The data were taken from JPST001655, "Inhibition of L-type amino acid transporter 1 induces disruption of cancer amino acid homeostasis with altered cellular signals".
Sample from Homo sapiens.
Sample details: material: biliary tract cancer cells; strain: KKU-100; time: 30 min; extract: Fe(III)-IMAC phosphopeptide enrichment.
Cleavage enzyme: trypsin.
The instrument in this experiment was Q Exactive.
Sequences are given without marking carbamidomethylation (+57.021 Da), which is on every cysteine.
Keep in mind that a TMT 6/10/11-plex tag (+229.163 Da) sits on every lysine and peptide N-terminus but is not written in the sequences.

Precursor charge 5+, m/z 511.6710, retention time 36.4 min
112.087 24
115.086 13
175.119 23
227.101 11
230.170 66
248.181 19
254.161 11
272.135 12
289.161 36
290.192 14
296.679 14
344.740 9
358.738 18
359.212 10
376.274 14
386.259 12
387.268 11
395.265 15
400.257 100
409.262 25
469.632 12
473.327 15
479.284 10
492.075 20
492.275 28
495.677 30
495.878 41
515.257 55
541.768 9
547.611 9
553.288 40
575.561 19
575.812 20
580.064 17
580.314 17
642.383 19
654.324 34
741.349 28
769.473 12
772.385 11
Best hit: EKT[+79.9663]PPRPQGQRPEPENR (very strong, 99%)
Precursor mass error: -1.3 ppm; Matched intensity: 59%; Cleavages seen: 9 of 16; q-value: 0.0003; Measured neutral mass: 2553.319 Da; Residues whose order the peaks leave open: P4-R6, P7-Q8, G9-R11, P12-E13, P14-E15
Peak assignments: imm R-17 (112.09), y1 (175.12), internal-PE (227.10), whole tag (230.17), internal-PR (254.16), y2-17 (272.14), y2 (289.16), b2^2 (358.74), b1 (359.21), b3-98^2 (400.26), prec-98^5 (492.08), prec-98^5 M+1 (492.28), y4 (515.26), y9^2 (541.77), y14^3 (553.29), y11^2 (654.32), y6 (741.35), y13-17^2 (772.39)